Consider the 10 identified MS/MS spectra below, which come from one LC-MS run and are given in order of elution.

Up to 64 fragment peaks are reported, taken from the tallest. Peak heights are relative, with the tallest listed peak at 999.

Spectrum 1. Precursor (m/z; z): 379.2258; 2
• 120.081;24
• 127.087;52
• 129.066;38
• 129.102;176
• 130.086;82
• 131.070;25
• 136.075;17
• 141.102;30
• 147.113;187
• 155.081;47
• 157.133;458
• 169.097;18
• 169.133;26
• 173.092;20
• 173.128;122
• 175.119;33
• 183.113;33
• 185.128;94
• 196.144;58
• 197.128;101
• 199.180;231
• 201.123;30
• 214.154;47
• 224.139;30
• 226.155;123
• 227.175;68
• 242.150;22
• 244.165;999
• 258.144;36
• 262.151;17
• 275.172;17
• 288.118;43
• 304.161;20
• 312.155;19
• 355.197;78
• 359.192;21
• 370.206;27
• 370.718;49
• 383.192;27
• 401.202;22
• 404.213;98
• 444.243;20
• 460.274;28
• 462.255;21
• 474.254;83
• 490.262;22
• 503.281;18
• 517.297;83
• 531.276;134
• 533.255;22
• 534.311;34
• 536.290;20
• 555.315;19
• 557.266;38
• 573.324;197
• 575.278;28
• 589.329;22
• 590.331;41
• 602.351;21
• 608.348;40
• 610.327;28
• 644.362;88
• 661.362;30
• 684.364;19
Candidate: ILTADPK (95%)
Intensity explained: 46% | Measured neutral mass: 756.437 Da | Order not fixed by the main ion series: T3-A4
Peaks accounted for: y1-H2O (129.102), y1-NH3 (130.086), y1 (147.113), a2 (199.180), y2-H2O (226.155), b2 (227.175), y2 (244.165), internal TAD (288.118), y3 (359.192), internal LTAD (401.202), y5 (531.276), y6 (644.362)

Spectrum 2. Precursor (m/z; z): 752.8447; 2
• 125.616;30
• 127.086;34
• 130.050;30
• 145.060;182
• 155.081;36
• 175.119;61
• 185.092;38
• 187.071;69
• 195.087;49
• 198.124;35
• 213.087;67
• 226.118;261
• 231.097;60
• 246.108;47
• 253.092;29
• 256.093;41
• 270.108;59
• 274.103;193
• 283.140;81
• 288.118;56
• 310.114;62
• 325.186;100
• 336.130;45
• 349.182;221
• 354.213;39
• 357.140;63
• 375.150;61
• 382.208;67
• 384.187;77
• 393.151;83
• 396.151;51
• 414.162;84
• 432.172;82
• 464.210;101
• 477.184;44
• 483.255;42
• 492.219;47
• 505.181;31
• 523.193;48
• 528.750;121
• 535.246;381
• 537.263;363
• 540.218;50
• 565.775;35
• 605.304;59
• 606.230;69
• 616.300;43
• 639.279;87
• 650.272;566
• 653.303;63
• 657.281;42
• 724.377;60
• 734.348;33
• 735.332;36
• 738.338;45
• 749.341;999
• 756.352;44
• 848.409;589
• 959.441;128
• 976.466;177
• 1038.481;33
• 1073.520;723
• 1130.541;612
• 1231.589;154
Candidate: SGETGPQVVDADSSR (99%)
Intensity explained: 86% | Measured neutral mass: 1503.675 Da | Order not fixed by the main ion series: S1-G2
Peaks accounted for: internal GP-CO (127.086), b2 (145.060), internal GP (155.081), y1 (175.119), internal GE (187.071), internal PQ-CO (198.124), internal ET-H2O (213.087), internal PQ (226.118), internal ET (231.097), a3 (246.108), b3-H2O (256.093), internal GET-H2O (270.108), b3 (274.103), internal GPQ (283.140), internal GET (288.118), internal PQV (325.186), y3 (349.182), b4-H2O (357.140), b4 (375.150), internal GPQV (382.208), internal TGPQ (384.187), b5-H2O (414.162), b5 (432.172), y4 (464.210), y10-NH3^2 (528.750), y5 (535.246), y10^2 (537.263), y11^2 (565.775), y12^2 (616.300), y6 (650.272), b7 (657.281), b8-H2O (738.338), y7 (749.341), b8 (756.352), y8 (848.409), y9-NH3 (959.441), y9 (976.466), y10 (1073.520), y11 (1130.541), y12 (1231.589)

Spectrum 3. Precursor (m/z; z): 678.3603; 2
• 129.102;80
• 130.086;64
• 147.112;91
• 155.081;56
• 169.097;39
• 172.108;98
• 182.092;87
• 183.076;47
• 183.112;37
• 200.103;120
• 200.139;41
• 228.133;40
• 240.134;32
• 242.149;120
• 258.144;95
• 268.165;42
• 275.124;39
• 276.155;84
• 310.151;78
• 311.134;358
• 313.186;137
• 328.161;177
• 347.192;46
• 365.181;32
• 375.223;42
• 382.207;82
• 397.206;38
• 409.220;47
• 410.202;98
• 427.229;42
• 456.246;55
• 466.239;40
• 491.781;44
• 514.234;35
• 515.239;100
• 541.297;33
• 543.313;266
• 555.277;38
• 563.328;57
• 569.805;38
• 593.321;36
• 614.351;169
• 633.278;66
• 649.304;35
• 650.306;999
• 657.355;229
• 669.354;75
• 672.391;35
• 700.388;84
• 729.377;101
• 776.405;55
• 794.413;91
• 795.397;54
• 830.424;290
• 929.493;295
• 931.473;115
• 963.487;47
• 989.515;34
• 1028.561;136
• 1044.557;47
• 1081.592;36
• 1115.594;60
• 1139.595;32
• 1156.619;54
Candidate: QAQVVTDAPAVEK (99%)
Intensity explained: 55% | Measured neutral mass: 1354.706 Da | Order not fixed by the main ion series: Q1-A2, P9-A10
Peaks accounted for: y1-H2O (129.102), y1-NH3 (130.086), y1 (147.112), internal AP (169.097), a2 (172.108), b2-H2O (182.092), b2-NH3 (183.076), b2 (200.103), internal QV-CO (200.139), internal QV (228.133), internal APA (240.134), y2-H2O (258.144), internal PAV (268.165), y2 (276.155), b3-H2O (310.151), b3-NH3 (311.134), b3 (328.161), y3 (375.223), internal PAVE (397.206), b4-H2O (409.220), b4-NH3 (410.202), b4 (427.229), y9-H2O^2 (456.246), y5 (543.313), y11-H2O^2 (569.805), y6 (614.351), p-H2O^2 (669.354), y7 (729.377), b8-H2O (795.397), y8 (830.424), y9 (929.493), b10-H2O (963.487), y10 (1028.561), y11-NH3 (1139.595), y11 (1156.619)

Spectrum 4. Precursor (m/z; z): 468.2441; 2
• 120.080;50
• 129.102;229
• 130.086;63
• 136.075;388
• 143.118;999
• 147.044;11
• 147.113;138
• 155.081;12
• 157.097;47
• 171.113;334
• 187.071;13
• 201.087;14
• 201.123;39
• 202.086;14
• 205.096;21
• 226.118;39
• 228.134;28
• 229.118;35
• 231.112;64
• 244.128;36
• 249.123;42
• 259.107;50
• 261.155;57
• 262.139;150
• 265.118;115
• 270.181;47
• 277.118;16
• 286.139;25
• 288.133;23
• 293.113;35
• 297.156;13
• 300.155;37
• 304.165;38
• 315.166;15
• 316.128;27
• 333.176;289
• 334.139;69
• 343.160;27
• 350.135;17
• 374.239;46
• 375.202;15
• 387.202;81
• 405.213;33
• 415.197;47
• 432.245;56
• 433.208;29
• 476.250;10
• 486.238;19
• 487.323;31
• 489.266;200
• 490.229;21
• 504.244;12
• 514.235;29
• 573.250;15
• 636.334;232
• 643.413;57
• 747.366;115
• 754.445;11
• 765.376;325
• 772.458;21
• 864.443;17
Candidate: AVEFGVADK (99%)
Intensity explained: 76% | Measured neutral mass: 934.474 Da | Order not fixed by the main ion series: none
Peaks accounted for: imm(F) (120.080), y1-H2O (129.102), y1-NH3 (130.086), a2 (143.118), y1 (147.113), internal GV (157.097), b2 (171.113), internal AD (187.071), internal VE-CO (201.123), internal FG (205.096), internal GVA (228.134), internal VE (229.118), y2-H2O (244.128), internal EF-CO (249.123), internal EF-H2O (259.107), y2 (262.139), internal EF (277.118), internal VAD (286.139), b3 (300.155), internal FGV (304.165), y3-H2O (315.166), internal EFG-H2O (316.128), y3 (333.176), internal EFG (334.139), internal GVAD (343.160), internal FGVA (375.202), y4 (432.245), internal VEFG (433.208), a5 (476.250), b5-H2O (486.238), y5 (489.266), b5 (504.244), y6 (636.334), y7-H2O (747.366), y7 (765.376), y8 (864.443)
Probably co-isolated: YEGVILNK/2 at m/z 468.26, with y2 (261.155), b2 (293.113), b3 (350.135), y3 (374.239), y4 (487.323), y6 (643.413), y7 (772.458)

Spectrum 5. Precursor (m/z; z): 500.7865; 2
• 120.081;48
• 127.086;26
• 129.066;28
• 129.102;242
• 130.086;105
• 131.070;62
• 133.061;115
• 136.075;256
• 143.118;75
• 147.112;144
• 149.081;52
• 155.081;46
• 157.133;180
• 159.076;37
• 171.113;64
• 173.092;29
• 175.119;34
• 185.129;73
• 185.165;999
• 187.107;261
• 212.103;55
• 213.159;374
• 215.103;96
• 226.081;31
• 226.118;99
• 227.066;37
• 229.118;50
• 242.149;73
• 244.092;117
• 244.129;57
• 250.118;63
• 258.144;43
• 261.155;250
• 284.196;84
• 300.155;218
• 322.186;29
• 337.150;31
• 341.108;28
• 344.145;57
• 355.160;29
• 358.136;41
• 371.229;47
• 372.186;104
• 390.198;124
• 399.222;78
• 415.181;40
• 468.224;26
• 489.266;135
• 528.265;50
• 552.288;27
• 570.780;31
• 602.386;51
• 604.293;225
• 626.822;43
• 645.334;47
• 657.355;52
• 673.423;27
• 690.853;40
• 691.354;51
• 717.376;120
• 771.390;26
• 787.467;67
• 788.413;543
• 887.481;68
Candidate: LVAIDVENK (99%)
Intensity explained: 73% | Measured neutral mass: 999.558 Da | Order not fixed by the main ion series: none
Peaks accounted for: y1-H2O (129.102), y1-NH3 (130.086), internal VA-CO (143.118), y1 (147.112), internal AI-CO (157.133), internal VA (171.113), internal AI (185.129), a2 (185.165), internal DV-CO (187.107), b2 (213.159), internal DV (215.103), internal EN-H2O (226.081), internal ID (229.118), internal EN (244.092), y2-NH3 (244.129), y2 (261.155), b3 (284.196), internal AID (300.155), internal DVE (344.145), y3-H2O (372.186), y3 (390.198), internal VAID (399.222), y4 (489.266), y5 (604.293), y6 (717.376), y7-NH3 (771.390), y7 (788.413), y8 (887.481)

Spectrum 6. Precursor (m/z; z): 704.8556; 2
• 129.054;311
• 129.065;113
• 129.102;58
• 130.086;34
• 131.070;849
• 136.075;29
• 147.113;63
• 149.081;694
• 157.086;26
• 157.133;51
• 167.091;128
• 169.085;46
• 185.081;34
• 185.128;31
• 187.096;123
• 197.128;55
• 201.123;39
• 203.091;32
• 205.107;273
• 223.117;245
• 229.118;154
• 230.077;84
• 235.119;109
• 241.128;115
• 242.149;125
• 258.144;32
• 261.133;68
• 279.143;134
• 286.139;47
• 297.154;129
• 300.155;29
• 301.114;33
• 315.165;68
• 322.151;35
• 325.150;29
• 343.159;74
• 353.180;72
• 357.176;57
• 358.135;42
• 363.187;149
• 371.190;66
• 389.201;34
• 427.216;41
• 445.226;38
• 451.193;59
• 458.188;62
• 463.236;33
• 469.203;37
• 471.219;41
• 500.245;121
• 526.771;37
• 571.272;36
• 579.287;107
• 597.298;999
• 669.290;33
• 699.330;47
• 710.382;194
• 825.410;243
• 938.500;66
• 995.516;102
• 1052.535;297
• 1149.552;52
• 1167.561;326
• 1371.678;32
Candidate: GALDGGLDIPHSEK (99%)
Intensity explained: 50% | Measured neutral mass: 1407.697 Da | Order not fixed by the main ion series: G1-A2, S12-E13
Peaks accounted for: b2 (129.065), y1-H2O (129.102), y1-NH3 (130.086), y1 (147.113), internal AL-CO (157.133), internal AL (185.128), internal LD-CO (201.123), internal LD (229.118), internal DGG (230.077), internal PH (235.119), b3 (242.149), y2-H2O (258.144), internal LDG (286.139), internal ALD (300.155), internal PHS (322.151), internal LDGG (343.159), b4 (357.176), y3 (363.187), internal PHSE (451.193), b6 (471.219), y4 (500.245), y10^2 (526.771), y5-H2O (579.287), y5 (597.298), b8 (699.330), y6 (710.382), y7 (825.410), y8 (938.500), y9 (995.516), y10 (1052.535), y11-H2O (1149.552), y11 (1167.561)

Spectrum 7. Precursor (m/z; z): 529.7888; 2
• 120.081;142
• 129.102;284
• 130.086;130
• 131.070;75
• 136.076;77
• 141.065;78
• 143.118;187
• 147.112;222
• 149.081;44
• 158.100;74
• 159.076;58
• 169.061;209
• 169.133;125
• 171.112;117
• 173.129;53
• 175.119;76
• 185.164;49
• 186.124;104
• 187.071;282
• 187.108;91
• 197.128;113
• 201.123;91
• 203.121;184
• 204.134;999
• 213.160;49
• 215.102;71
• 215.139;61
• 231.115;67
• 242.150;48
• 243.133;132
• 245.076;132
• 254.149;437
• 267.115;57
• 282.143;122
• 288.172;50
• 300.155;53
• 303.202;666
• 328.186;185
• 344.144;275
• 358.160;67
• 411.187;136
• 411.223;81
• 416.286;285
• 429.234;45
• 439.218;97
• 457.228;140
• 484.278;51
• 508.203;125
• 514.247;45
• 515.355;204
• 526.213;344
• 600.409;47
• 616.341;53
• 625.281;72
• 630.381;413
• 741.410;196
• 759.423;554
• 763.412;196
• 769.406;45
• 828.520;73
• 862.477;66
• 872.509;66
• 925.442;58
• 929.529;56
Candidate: EGIEDVIVGK (99%)
Intensity explained: 72% | Measured neutral mass: 1057.563 Da | Order not fixed by the main ion series: none
Peaks accounted for: y1-H2O (129.102), y1-NH3 (130.086), internal GI-CO (143.118), y1 (147.112), a2 (159.076), b2-H2O (169.061), internal GI (171.112), internal VI-CO (185.164), y2-H2O (186.124), b2 (187.071), y2-NH3 (187.108), y2 (204.134), internal VI (213.160), internal DV (215.102), internal IE-CO (215.139), internal IE (243.133), internal ED (245.076), b3-H2O (282.143), b3 (300.155), y3 (303.202), internal DVI (328.186), internal EDV (344.144), internal IED (358.160), b4-H2O (411.187), y4 (416.286), internal IEDV (457.228), y5 (515.355), b5-H2O (526.213), b6-H2O (625.281), y6 (630.381), y7-H2O (741.410), y7 (759.423), y8 (872.509), y9 (929.529)

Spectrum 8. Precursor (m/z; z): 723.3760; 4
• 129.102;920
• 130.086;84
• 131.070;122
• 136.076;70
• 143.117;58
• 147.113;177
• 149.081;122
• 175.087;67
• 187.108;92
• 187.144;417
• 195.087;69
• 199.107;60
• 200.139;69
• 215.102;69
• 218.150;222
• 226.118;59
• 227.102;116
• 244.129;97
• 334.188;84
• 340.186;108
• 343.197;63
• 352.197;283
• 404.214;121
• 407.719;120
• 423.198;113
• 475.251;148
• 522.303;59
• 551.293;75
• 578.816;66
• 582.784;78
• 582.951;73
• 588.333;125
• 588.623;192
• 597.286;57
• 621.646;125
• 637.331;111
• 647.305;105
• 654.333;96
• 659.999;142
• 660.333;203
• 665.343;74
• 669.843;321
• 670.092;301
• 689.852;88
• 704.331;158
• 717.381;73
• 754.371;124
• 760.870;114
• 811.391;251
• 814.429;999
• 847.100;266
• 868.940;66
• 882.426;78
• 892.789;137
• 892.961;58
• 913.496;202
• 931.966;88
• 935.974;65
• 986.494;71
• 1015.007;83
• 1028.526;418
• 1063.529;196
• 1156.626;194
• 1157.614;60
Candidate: TLHGLDKPGTSAEAENLKDVPELAGEAK (99%)
Intensity explained: 81% | Measured neutral mass: 2889.475 Da | Order not fixed by the main ion series: T1-L2, G4-L5, S11-E13, G25-E26
Peaks accounted for: y1-H2O (129.102), y1-NH3 (130.086), y1 (147.113), internal DV-CO (187.108), a2 (187.144), internal HG (195.087), internal PE-CO (199.107), y2-H2O (200.139), internal DV (215.102), y2 (218.150), internal PE (227.102), internal DK (244.129), b3-H2O (334.188), internal PEL (340.186), internal KDV (343.197), b3 (352.197), y4 (404.214), y8^2 (407.719), internal HGLD (423.198), y5 (475.251), b5 (522.303), y11^2 (578.816), y6 (588.333), internal PELAGE (597.286), b6 (637.331), b13^2 (654.333), b19^3 (659.999), b19^3 M+1 (660.333), y26^4 (669.843), y26^4 M+1 (670.092), b14^2 (689.852), y7 (717.381), b15^2 (754.371), b16^2 (811.391), y8 (814.429), y25^3 (847.100), y26^3 (892.789), y9 (913.496), y18^2 (935.974), y19^2 (986.494), y20^2 (1015.007), y10 (1028.526), y21^2 (1063.529), y11 (1156.626)

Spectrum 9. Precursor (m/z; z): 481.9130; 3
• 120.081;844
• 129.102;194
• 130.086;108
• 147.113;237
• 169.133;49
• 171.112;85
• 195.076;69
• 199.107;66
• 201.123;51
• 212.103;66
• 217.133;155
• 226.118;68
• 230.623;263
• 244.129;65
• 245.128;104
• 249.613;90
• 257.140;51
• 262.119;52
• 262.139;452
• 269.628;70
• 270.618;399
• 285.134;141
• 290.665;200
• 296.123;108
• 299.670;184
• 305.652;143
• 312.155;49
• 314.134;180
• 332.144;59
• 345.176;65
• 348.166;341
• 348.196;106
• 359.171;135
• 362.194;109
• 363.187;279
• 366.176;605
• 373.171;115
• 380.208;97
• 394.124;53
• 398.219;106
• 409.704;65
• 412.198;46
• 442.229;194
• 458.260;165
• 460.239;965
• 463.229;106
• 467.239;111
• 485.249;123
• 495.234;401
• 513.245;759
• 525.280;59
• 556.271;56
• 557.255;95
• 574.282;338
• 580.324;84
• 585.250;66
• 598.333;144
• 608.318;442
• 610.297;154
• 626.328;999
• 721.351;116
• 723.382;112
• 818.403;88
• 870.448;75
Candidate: EVHFLPFNPTDK (99%)
Intensity explained: 76% | Measured neutral mass: 1442.717 Da | Order not fixed by the main ion series: E1-H3
Peaks accounted for: imm(F) (120.081), y1-H2O (129.102), y1-NH3 (130.086), y1 (147.113), internal PT-CO (171.112), internal PT (199.107), a2 (201.123), internal NP (212.103), internal PF-CO (217.133), y4^2 (230.623), y2-H2O (244.129), internal PF (245.128), internal HF-CO (257.140), internal FN (262.119), y2 (262.139), internal HF (285.134), internal PTD-H2O (296.123), internal PTD (314.134), y3-H2O (345.176), b3-H2O (348.166), internal PFN (359.171), b6^2 (362.194), y3 (363.187), b3 (366.176), internal HFL (398.219), y7^2 (409.704), y4-H2O (442.229), y4 (460.239), a4 (485.249), b4-H2O (495.234), b4 (513.245), y5-H2O (556.271), y5-NH3 (557.255), y5 (574.282), a5 (598.333), b5 (626.328), y6 (721.351), b6 (723.382), y7 (818.403), b7 (870.448)

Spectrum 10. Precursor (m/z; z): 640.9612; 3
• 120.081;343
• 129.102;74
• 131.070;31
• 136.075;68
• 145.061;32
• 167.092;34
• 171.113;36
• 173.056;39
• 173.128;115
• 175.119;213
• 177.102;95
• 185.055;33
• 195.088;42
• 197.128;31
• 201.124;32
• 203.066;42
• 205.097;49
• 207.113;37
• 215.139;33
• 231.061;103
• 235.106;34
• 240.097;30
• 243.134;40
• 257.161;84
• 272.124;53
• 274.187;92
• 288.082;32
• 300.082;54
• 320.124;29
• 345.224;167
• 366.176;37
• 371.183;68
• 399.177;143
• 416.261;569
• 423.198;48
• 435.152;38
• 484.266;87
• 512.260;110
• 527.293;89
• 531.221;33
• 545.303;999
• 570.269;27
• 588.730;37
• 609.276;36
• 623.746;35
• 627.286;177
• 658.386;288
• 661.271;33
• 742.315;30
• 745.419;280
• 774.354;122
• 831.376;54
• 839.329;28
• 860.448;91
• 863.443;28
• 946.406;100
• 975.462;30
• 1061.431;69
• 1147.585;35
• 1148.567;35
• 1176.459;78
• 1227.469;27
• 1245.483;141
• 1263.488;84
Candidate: GFGHIDFGDDDSLEAAVR (99%)
Intensity explained: 89% | Measured neutral mass: 1919.862 Da | Order not fixed by the main ion series: G1-F2, G3-H4
Peaks accounted for: imm(F) (120.081), internal GD-CO (145.061), internal GH-CO (167.092), internal AV (171.113), internal GD (173.056), internal SL-CO (173.128), y1 (175.119), a2 (177.102), internal DS-H2O (185.055), internal GH (195.088), internal SL (201.124), internal DS (203.066), b2 (205.097), internal LE-CO (215.139), internal DD (231.061), internal LE (243.134), y2-NH3 (257.161), internal EAA (272.124), y2 (274.187), internal GDD (288.082), internal DFG (320.124), y3 (345.224), internal HID (366.176), a4 (371.183), b4 (399.177), y4 (416.261), internal GHID (423.198), internal DFGD (435.152), a5 (484.266), b5 (512.260), y5-H2O (527.293), b10^2 (531.221), y5 (545.303), b11^2 (588.730), b6-H2O (609.276), b6 (627.286), y6 (658.386), y7 (745.419), b7 (774.354), b8 (831.376), y8 (860.448), b9 (946.406), b10 (1061.431), b11 (1176.459), b12-H2O (1245.483), b12 (1263.488)

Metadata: Sample origin: Marchantia polymorpha. The protein sample was treated with trypsin for digestion. Instrument and fragmentation method: Orbitrap Exploris 480, HCD.